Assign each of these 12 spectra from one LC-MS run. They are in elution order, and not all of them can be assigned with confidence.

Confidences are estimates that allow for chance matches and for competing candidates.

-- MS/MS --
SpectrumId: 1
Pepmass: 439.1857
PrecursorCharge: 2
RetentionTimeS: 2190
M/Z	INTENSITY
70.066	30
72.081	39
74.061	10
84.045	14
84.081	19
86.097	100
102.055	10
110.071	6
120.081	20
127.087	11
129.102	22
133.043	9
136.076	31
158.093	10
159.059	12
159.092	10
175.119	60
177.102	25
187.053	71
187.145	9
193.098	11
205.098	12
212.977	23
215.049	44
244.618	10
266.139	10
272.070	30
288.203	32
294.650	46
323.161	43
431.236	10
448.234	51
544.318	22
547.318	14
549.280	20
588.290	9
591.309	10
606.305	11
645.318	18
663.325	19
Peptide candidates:
- C[Pyro-carbamidomethyl]AGGTC[Carbamidomethyl]IR (more likely than not)
Labelled peaks:
* 74.061 = imm(T)
* 86.097 = imm(L/I)
* 133.043 = imm(C(cam))
* 158.093 = y1-NH3
* 175.119 = y1
* 187.053 = a2
* 215.049 = b2
* 266.139 = y4-H2O++
* 272.070 = b3
* 288.203 = y2
* 294.650 = y5-H2O++
* 323.161 = y6-H2O++
* 448.234 = y3
* 549.280 = y4
* 588.290 = y5-H2O
* 606.305 = y5
* 645.318 = y6-H2O
* 663.325 = y6

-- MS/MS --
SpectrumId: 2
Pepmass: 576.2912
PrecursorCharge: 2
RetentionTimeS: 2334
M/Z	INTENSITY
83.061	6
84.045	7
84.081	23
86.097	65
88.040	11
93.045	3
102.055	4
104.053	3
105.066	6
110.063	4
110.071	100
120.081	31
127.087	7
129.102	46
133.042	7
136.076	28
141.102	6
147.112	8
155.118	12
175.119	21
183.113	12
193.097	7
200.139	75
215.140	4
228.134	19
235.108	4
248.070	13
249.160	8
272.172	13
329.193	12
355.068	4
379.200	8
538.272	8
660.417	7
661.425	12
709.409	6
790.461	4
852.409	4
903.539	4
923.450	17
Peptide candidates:
- NIAGDSTLMTK isolated at M+1 (about even)
Labelled peaks:
* 84.081 = imm(K-NH3)
* 86.097 = imm(L/I)
* 88.040 = imm(D)
* 104.053 = imm(M)
* 129.102 = y1-H2O
* 147.112 = y1
* 200.139 = a2
* 228.134 = b2
* 379.200 = y3
* 852.409 = y8
* 923.450 = y9

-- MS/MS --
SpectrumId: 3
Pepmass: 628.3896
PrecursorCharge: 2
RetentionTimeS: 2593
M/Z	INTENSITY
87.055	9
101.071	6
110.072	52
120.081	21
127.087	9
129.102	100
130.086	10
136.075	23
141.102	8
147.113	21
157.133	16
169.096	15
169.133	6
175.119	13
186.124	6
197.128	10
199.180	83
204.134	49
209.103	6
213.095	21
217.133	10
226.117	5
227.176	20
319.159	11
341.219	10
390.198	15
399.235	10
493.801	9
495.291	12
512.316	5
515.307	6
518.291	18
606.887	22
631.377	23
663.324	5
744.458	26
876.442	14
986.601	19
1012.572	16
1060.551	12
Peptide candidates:
- LINK[Carbamyl]LLKADGK (highly likely)
Elemental formula: C56H102N16O16
Intensity explained: 60%
Bond coverage: 9 of 10
Organism: Dreissena polymorpha
Labelled peaks:
* 87.055 = imm(N)
* 129.102 = y1-H2O
* 130.086 = y1-NH3
* 147.113 = y1
* 186.124 = y2-H2O
* 199.180 = a2
* 204.134 = y2
* 227.176 = b2
* 319.159 = y3
* 341.219 = b3
* 390.198 = y4
* 399.235 = internal INK[Carbamyl]
* 495.291 = b4-NH3
* 512.316 = b4
* 515.307 = y9++
* 518.291 = y5
* 631.377 = y6
* 744.458 = y7
* 1012.572 = y9-NH3

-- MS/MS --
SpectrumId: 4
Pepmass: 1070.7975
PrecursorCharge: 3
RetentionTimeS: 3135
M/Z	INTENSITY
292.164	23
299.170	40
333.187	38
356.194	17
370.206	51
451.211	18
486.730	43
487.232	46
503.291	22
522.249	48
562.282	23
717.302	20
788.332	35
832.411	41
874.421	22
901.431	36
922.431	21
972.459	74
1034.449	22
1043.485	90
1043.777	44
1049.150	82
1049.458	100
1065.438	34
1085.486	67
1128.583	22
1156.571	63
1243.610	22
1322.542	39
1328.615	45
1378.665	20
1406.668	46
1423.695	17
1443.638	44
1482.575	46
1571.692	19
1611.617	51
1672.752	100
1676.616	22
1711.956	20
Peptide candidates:
- C[Carbamidomethyl]AVRDDALAALSYKEC[Carbamidomethyl]C[Carbamidomethyl]QC[Carbamidomethyl]C[Carbamidomethyl]QM[Oxidation]GLSAR isolated at M+1 (highly likely)
Elemental formula: C126H209N41O45S6
Intensity explained: 48%
Bond coverage: 11 of 26
Organism: Dreissena polymorpha
Labelled peaks:
* 333.187 = y3
* 451.211 = b8++
* 486.730 = b9++
* 487.232 = b9++ M+1
* 503.291 = y5
* 522.249 = b10++
* 717.302 = b6
* 788.332 = b7
* 832.411 = b15++
* 874.421 = y8-CH4SO
* 972.459 = b9
* 1034.449 = y9-CH4SO
* 1043.485 = b10
* 1128.583 = a11
* 1156.571 = b11
* 1243.610 = b12
* 1322.542 = y11-CH4SO
* 1378.665 = a13
* 1406.668 = b13
* 1611.617 = y13-CH4SO

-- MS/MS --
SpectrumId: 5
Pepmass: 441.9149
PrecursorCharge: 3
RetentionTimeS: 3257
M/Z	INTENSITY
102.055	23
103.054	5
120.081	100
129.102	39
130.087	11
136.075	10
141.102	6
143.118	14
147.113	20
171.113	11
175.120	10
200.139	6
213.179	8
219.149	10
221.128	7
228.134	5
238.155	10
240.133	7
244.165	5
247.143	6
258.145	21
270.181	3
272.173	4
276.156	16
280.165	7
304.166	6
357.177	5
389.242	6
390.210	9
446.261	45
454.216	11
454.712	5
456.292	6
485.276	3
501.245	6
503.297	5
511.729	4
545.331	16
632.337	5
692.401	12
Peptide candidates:
- FKNIEFVGLEK (more likely than not)
Labelled peaks:
* 102.055 = imm(E)
* 120.081 = imm(F)
* 129.102 = y1-H2O
* 130.087 = y1-NH3
* 143.118 = internal GL-CO
* 147.113 = y1
* 171.113 = internal GL
* 200.139 = internal NI-CO
* 219.149 = internal FV-CO
* 228.134 = internal NI
* 247.143 = internal FV
* 258.145 = y2-H2O
* 270.181 = internal VGL
* 276.156 = y2
* 304.166 = internal FVG
* 357.177 = internal NIE
* 389.242 = y3
* 390.210 = b3
* 446.261 = y4
* 503.297 = b4
* 545.331 = y5
* 632.337 = b5
* 692.401 = y6

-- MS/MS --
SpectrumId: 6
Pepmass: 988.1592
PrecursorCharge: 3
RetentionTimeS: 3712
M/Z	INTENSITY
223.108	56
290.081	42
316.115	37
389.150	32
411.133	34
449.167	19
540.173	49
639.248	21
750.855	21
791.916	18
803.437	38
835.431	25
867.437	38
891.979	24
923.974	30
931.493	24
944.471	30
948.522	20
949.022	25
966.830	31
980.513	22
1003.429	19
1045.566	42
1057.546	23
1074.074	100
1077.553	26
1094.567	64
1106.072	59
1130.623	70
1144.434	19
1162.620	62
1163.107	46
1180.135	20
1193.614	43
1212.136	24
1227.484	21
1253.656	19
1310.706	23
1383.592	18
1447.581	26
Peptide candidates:
- SYC[Carbamidomethyl]EVLGGHLLSP[Oxidation]VSQSM[Oxidation]AAAAEGALRR (less likely)
Labelled peaks:
* 223.108 = a2
* 389.150 = internal C[Carbamidomethyl]EV
* 411.133 = b3
* 540.173 = b4
* 639.248 = b5
* 835.431 = y17-CH4SO++
* 867.437 = y17++
* 891.979 = y18-CH4SO++
* 923.974 = y18++
* 948.522 = y19-CH4SO++
* 949.022 = y19-CH4SO++ M+1
* 980.513 = y19++
* 1003.429 = b9
* 1074.074 = y22-CH4SO++
* 1077.553 = y21++
* 1106.072 = y22++
* 1162.620 = y23++
* 1212.136 = y24++

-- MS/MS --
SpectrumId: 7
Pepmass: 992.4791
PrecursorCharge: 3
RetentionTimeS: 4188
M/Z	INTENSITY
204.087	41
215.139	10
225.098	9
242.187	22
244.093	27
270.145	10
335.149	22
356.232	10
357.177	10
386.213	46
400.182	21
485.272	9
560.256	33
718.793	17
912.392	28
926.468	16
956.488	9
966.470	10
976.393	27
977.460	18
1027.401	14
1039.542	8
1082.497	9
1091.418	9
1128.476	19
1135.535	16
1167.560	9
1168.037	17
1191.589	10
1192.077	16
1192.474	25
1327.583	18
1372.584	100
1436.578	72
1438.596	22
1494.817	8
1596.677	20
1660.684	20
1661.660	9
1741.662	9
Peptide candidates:
- IKNELGNFKLISYPYTDYTTM[Oxidation]EC[Carbamidomethyl]R isolated at M+3 (more likely than not)
- IKNELGN[Deamidated]FKLISYPYTDYTTM[Oxidation]EC[Carbamidomethyl]R isolated at M+2 (less likely)
Deamidation and a 13C precursor both add about 1 Da.
Organism: Dreissena polymorpha
Labelled peaks, taking the likeliest candidate:
* 242.187 = b2
* 335.149 = y2
* 356.232 = b3
* 485.272 = b4
* 912.392 = y7-CH4SO
* 976.393 = y7
* 1091.418 = y8
* 1192.474 = y9

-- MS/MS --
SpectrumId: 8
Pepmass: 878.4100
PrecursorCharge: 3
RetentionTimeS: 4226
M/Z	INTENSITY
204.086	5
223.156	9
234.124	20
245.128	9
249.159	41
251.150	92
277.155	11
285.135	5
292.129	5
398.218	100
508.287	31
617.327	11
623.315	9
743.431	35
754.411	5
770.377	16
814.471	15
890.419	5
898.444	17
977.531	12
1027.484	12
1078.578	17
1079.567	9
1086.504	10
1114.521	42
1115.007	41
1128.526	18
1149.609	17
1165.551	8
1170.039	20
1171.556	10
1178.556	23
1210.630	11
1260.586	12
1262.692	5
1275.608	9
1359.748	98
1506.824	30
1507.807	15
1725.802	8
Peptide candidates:
- LYQGC[Carbamidomethyl]ERPQ[Deamidated]GPAFTEQFDSVFR (more likely than not)
- LYQGC[Carbamidomethyl]ERPQGPAFTEQFDSVFR isolated at M+1 (less likely)
- LYQ[Deamidated]GC[Carbamidomethyl]ERPQGPAFTEQFDSVFR (less likely)
Organism: Dreissena polymorpha
Labelled peaks, taking the likeliest candidate:
* 249.159 = a2
* 277.155 = b2
* 508.287 = y4
* 623.315 = y5
* 770.377 = y6
* 898.444 = y7
* 1027.484 = y8
* 1086.504 = y18++
* 1115.007 = y19++
* 1128.526 = y9
* 1170.039 = y20-H2O++
* 1260.586 = y21++
* 1275.608 = y10

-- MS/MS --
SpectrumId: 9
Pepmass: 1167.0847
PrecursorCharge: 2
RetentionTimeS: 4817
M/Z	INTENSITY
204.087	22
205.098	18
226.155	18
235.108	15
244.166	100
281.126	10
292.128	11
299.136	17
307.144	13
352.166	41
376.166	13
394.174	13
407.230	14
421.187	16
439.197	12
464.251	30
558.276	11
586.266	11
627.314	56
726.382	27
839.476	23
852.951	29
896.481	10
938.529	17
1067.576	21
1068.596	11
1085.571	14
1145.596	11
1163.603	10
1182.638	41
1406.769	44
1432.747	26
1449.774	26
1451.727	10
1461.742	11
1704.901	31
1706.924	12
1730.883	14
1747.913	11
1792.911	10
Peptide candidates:
- FGFFSPSNPNK[Carbamyl]EVLVYGYPK (highly likely)
Elemental formula: C112H157N25O30
Intensity explained: 61%
Bond coverage: 12 of 19
Organism: Dreissena polymorpha
Labelled peaks:
* 205.098 = b2
* 226.155 = y2-H2O
* 235.108 = internal FS
* 244.166 = y2
* 281.126 = internal PSN-H2O
* 299.136 = internal PSN
* 352.166 = b3
* 407.230 = y3
* 439.197 = internal GFFS
* 464.251 = y4
* 558.276 = a5
* 586.266 = b5
* 627.314 = y5
* 726.382 = y6
* 839.476 = y7
* 938.529 = y8
* 1067.576 = y9
* 1432.747 = y12-NH3
* 1449.774 = y12
* 1730.883 = y15-NH3
* 1747.913 = y15

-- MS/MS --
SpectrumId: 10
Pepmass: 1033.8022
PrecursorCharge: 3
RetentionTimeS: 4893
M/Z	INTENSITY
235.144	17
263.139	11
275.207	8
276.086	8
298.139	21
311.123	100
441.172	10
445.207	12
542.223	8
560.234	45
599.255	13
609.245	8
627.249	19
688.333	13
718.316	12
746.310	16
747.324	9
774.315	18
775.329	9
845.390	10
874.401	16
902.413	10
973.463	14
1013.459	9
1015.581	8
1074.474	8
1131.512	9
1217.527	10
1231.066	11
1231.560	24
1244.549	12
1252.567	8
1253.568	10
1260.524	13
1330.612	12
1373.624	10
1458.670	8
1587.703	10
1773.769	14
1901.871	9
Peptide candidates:
- ESSHWFKEGEIQEWK[Carbamyl]PAEFDWVYE (less likely)
Labelled peaks:
* 298.139 = internal PAE
* 311.123 = y2
* 441.172 = b4
* 445.207 = internal PAEF
* 560.234 = internal PAEFD
* 599.255 = a5
* 609.245 = b5-H2O
* 627.249 = b5
* 746.310 = internal PAEFDW
* 774.315 = b6
* 902.413 = b7
* 1013.459 = b8-H2O
* 1217.527 = b10
* 1252.567 = b20++
* 1330.612 = b11
* 1458.670 = b12
* 1587.703 = b13
* 1773.769 = b14

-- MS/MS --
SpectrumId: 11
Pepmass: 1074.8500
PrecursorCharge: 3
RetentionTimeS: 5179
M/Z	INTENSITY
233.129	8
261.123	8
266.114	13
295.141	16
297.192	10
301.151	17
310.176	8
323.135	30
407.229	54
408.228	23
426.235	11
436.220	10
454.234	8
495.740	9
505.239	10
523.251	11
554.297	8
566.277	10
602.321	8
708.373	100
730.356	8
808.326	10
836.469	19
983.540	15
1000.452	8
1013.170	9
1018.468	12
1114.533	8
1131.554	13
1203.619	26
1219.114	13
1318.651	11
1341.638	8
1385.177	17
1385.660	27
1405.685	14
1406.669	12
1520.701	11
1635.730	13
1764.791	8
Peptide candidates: unknown

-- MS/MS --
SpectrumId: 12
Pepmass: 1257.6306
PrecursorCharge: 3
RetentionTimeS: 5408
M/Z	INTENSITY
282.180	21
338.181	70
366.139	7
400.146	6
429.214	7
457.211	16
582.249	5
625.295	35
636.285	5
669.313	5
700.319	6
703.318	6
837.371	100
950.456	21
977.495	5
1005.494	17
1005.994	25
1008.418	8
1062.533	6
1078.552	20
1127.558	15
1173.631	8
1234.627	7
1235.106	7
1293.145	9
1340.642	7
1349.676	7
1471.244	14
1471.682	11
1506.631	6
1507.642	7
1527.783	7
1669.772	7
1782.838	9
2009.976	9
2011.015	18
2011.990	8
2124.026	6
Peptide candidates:
- VTVSDNTLDELDTIMIGGILNSQFDKIPDTADYR isolated at M+1 (highly likely)
- VTVSDN[Deamidated]TLDELDTIMIGGILNSQFDKIPDTADYR (less likely)
Deamidation and a 13C precursor both add about 1 Da.
Elemental formula: C163H261N41O59S
Intensity explained: 67%
Bond coverage: 11 of 33
Organism: Dreissena polymorpha
Labelled peaks, taking the likeliest candidate:
* 282.180 = b3-H2O
* 338.181 = y2
* 625.295 = y5
* 700.319 = b7-NH3
* 837.371 = y7
* 950.456 = y8
* 1005.494 = y18++
* 1005.994 = y18++ M+1
* 1078.552 = y9
* 1127.558 = y20++
* 1234.627 = y22++
* 1340.642 = y11
* 1669.772 = y14
* 1782.838 = y15
* 2009.976 = y18

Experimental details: Sample species: Dreissena polymorpha. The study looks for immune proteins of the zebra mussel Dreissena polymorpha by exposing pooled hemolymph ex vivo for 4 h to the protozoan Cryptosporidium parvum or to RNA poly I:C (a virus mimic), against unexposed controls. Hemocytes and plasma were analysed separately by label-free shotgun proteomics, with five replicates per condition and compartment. Cleaved with trypsin. Instrument = Q Exactive HF.